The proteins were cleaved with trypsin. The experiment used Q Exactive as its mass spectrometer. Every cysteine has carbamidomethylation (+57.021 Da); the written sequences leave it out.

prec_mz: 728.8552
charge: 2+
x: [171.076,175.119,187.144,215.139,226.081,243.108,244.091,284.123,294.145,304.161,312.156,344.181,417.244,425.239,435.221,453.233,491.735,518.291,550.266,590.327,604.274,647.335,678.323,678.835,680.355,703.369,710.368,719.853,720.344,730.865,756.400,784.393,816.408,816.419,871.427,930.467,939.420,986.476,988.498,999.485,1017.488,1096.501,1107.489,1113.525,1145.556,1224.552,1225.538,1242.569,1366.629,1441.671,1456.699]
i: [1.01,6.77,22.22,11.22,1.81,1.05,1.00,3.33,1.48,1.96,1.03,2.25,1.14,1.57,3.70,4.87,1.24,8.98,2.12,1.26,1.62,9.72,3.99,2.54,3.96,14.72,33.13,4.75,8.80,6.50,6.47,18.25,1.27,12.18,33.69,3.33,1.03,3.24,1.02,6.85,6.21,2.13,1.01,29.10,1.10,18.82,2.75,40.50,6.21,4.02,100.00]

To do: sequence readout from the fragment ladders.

At charge 2+, a precursor m/z of 728.8552 gives a neutral mass of 1455.696 Da.

y series, C-terminal residue first, counted from water plus a proton (19.018):
y1 175.119: +156.101 = R
y2 304.161: +129.042 = E
y3 417.244: +113.083 = L/I
y4 518.291: +101.047 = T
y5 647.335: +129.044 = E
y6 784.393: +137.058 = H
y7 871.427: +87.034 = S
y8 999.485: +128.058 = Q
y9 1113.525: +114.040 = N
y10 1242.569: +129.044 = E
What remains between the final y ion and the whole peptide (MH+)? 214.13 = tentatively L/I + T, order unknown

b ladder (N-terminus first), start = proton (1.007):
b2 215.139: +214.132 = tentatively L/I + T, order unknown
b3 344.181: +129.042 = E
b 939.420: +595.239 = an unread stretch

Combined: <214.132>ENQSHETLER. These steps give only the mass of each gap. Mass does not tell L from I, so L stands for either.

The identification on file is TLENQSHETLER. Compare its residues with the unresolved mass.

214.132 Da is TL, whose residues add up to 214.132.
The peptide's calculated mass is 1455.695 Da.

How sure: secure, 99%
Peak labels: y1 175.119; a2 187.144; b2 215.139; int(EN-18) 226.081; int(NQ) 243.108; int(EN) 244.091; y2 304.161; b3 344.181; y3 417.244; y8-17^2 491.735; y4 518.291; y5 647.335; precursor-18^2 719.853; precursor-17^2 720.344; y6 784.393; y7 871.427; b8 939.420; y8 999.485; y9-17 1096.501; y9 1113.525; y10-18 1224.552; y10-17 1225.538; y10 1242.569; precursor 1456.699